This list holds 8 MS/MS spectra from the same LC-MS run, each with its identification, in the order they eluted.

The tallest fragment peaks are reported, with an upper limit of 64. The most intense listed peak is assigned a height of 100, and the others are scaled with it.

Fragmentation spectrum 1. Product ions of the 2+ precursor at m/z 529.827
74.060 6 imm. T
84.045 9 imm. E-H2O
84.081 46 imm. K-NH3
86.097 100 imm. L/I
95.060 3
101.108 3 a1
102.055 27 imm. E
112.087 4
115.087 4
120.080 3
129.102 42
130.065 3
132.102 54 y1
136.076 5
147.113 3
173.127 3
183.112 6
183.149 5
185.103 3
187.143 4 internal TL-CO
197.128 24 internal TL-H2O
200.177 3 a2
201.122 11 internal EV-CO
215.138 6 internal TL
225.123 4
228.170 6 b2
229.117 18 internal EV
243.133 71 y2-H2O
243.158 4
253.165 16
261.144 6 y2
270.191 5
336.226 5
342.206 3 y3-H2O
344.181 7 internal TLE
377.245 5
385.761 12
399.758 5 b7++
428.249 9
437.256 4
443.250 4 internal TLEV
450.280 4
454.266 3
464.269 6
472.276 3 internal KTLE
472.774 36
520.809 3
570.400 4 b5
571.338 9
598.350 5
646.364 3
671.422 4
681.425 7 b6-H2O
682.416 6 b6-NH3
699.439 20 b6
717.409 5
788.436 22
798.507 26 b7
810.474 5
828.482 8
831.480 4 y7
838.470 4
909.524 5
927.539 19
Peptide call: KVKTLEVEI (confidence 90%) / KVLTKEVEL (confidence 10%)
Formula: C48H87N11O15 | Protein's organism: Homo sapiens | Observed mass: 1057.639 Da

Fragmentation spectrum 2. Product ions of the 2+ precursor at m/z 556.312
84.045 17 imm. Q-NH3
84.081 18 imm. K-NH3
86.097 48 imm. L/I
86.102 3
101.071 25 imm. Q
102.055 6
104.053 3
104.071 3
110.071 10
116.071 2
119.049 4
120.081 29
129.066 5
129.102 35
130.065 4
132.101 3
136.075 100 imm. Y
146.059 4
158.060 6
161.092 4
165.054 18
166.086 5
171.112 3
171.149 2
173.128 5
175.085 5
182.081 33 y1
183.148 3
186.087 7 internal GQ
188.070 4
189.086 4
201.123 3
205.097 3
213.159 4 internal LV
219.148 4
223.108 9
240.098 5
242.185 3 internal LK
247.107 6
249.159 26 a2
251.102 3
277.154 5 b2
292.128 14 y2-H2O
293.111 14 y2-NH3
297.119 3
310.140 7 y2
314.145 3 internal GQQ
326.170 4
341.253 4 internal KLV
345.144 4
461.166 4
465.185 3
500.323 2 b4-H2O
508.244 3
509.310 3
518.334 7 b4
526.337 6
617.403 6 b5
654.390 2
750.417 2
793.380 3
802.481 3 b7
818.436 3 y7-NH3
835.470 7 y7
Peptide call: YLKLVGQQY (confidence 99%)
Formula: C53H82N12O14 | Protein's organism: Homo sapiens | Observed mass: 1110.609 Da

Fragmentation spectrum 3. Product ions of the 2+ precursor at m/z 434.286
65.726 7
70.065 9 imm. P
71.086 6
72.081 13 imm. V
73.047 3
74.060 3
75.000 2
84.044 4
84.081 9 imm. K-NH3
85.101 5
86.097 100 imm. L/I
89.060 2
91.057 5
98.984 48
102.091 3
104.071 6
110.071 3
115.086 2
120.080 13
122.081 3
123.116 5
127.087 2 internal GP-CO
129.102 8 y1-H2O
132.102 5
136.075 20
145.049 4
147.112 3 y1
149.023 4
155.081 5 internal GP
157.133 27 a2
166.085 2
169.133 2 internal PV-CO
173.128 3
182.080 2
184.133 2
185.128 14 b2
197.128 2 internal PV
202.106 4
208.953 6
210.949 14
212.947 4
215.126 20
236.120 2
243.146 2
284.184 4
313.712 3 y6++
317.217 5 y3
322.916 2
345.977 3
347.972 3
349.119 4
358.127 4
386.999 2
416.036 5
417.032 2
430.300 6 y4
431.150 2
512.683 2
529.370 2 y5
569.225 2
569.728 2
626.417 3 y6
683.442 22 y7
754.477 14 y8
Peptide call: LAGPVLGLK (confidence 99%)
Formula: C41H74N10O10 | Protein's organism: Homo sapiens | Observed mass: 866.557 Da

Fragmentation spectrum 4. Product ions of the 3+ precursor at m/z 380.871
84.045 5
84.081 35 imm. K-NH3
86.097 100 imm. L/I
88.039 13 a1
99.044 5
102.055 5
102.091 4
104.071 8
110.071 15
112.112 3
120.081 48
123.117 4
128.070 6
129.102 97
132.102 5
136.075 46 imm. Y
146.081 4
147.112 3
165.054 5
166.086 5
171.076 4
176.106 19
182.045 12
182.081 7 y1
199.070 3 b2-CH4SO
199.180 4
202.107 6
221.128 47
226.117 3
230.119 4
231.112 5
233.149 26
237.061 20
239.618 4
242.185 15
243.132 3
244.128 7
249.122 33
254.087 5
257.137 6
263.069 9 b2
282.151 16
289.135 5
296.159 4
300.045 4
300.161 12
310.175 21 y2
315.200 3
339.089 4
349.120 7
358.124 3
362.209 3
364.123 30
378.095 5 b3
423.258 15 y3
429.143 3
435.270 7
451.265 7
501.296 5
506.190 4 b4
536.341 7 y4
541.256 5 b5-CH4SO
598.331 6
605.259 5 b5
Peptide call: DM[Oxidation]DKVLLKY (confidence 99%)
Formula: C51H85N11O16S | Observed mass: 1139.591 Da

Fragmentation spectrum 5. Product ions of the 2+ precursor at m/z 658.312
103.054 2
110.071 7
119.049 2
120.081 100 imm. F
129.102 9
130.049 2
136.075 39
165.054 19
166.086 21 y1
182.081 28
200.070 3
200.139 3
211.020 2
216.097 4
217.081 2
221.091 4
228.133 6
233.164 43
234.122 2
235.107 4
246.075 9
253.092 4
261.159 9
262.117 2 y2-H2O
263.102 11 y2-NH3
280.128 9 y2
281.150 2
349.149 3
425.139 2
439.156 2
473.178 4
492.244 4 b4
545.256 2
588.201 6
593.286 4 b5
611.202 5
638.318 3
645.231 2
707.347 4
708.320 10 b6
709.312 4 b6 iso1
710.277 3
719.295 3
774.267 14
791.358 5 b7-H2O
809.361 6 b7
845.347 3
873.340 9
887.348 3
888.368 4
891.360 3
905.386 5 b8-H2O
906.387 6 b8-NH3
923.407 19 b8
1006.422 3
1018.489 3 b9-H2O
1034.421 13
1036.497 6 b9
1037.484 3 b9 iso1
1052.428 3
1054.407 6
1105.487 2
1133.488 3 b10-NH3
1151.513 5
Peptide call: KSFETDTNLNF (confidence 99%)
Formula: C58H86N14O21 | Observed mass: 1314.609 Da

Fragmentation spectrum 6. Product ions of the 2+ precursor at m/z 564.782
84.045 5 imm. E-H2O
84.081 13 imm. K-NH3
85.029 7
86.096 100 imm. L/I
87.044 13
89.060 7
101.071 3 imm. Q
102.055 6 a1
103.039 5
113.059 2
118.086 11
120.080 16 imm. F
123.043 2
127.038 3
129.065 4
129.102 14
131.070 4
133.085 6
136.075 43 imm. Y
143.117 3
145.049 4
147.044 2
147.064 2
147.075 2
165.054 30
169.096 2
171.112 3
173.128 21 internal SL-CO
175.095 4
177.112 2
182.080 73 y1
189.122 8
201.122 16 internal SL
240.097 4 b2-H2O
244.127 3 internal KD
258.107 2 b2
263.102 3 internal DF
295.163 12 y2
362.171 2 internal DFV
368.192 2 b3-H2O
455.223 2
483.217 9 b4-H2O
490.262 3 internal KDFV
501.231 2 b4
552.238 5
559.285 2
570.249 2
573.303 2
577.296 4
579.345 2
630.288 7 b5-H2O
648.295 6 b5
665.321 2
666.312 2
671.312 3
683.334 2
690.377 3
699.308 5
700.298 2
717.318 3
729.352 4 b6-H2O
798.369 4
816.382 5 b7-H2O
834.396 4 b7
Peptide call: EQKDFVSLY (confidence 99%)
Formula: C52H77N11O17 | Protein's organism: Homo sapiens | Observed mass: 1127.549 Da

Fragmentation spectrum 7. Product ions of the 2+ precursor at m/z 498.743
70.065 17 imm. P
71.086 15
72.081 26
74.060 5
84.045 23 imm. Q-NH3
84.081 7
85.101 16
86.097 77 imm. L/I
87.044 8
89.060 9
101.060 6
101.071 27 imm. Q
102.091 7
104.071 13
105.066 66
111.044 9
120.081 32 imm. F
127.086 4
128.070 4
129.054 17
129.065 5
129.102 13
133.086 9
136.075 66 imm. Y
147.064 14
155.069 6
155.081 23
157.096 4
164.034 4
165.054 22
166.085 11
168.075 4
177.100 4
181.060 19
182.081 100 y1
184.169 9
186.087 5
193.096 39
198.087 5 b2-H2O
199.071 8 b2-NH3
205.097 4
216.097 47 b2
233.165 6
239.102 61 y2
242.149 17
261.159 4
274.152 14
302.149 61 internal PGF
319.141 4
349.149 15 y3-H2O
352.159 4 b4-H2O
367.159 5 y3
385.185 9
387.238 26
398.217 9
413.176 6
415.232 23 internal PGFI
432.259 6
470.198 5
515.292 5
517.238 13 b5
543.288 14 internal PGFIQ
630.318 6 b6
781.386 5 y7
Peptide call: SQPGFIQGY (confidence 99%)
Formula: C46H65N11O14 | Protein's organism: Homo sapiens | Observed mass: 995.471 Da

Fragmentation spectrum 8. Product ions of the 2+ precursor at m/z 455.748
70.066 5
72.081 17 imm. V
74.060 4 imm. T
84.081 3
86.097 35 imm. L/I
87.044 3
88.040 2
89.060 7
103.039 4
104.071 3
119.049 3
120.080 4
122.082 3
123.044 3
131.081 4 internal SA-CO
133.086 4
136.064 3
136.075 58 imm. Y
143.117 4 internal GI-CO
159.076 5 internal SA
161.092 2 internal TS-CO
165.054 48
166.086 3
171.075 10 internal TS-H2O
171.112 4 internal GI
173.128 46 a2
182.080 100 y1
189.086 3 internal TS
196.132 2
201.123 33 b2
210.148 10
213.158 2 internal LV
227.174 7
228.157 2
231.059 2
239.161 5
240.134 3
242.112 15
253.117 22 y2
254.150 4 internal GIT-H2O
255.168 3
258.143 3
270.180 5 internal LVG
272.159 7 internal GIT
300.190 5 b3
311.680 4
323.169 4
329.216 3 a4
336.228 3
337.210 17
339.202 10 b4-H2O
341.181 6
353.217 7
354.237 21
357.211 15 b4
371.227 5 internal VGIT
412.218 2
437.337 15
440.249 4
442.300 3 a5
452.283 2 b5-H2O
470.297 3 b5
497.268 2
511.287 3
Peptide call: SLVGITSAY (confidence 99%)
Formula: C41H67N9O14 | Protein's organism: Homo sapiens | Observed mass: 909.481 Da

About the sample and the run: Sample organism: Homo sapiens. Immunopeptidomes of renal cell carcinoma tumours from 13 patients were profiled to find tumour-specific HLA class I ligands and neoantigens. Patient exome sequencing gave personalised protein databases. Peptides were identified by database search and de novo sequencing, and each tumour's peptides were fractionated and run as a fraction series. Experimental condition: material: kidney tumour tissue; clinical group: renal cell carcinoma; extract: HLA class I immunopeptides (W6/32 immunoprecipitation); fraction: 3. The peptides under study were measured in the absence of a protease digestion step. The mass spectrometer was Q Exactive HF.